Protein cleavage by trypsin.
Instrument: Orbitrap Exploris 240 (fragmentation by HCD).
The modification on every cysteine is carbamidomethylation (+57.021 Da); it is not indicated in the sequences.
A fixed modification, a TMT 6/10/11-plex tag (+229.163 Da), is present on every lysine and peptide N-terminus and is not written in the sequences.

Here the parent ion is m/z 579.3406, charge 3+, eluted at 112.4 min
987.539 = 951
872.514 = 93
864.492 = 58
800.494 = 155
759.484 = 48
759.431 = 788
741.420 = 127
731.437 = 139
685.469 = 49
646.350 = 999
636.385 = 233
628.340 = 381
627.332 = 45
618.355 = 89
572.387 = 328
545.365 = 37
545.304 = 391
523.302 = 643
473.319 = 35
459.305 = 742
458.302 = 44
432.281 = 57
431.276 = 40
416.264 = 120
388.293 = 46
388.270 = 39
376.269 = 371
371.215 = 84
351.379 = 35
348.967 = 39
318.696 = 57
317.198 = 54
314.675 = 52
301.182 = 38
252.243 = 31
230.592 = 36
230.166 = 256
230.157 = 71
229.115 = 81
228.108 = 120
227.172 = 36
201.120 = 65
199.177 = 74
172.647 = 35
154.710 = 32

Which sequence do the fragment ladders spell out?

At charge 3+, a precursor m/z of 579.3406 gives a neutral mass of 1735.000 Da.

We read the y series from the C-terminus, starting from water plus a proton (19.018):
y1 376.269: +357.251 = K(+229.16)
y2 523.302: +147.033 = M(+15.99)
y3 636.385: +113.083 = L/I
y5 864.492: +228.107 = tentatively D + L/I, or E + V, or M + P, order unknown
The gap from the last y ion to the whole peptide (MH+) is 871.52, which corresponds to an unread stretch

b ions read from the N-terminal end; the starting point is a proton (1.007):
b1 317.198: +316.191 = S with the terminal +229.16
b2 416.264: +99.066 = V
b3 545.304: +129.040 = E
b4 646.350: +101.046 = T
b5 759.431: +113.081 = L/I
b6 872.514: +113.083 = L/I
b7 987.539: +115.025 = D

Joining the ladders at b 987.539 and y 636.385: 113.09 = L/I

SVETLLDLIM[Oxidation]K, calculated mass 1735.021 Da, is the peptide that was matched. These steps cannot tell L from I.

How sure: 0.99
Explained peaks: int LL-CO (199.177) | int VE-CO (201.120) | int LL (227.172) | int VE (229.115) | tag ion (230.166) | b1 (317.198) | y3^2+ (318.696) | y1 (376.269) | a2 (388.270) | b2 (416.264) | y2-CH4SO (459.305) | y2 (523.302) | b3 (545.304) | y3-CH4SO (572.387) | a4 (618.355) | b4-H2O (628.340) | y3 (636.385) | b4 (646.350) | y4-CH4SO (685.469) | a5 (731.437) | b5-H2O (741.420) | b5 (759.431) | y5-CH4SO (800.494) | y5 (864.492) | b6 (872.514) | b7 (987.539)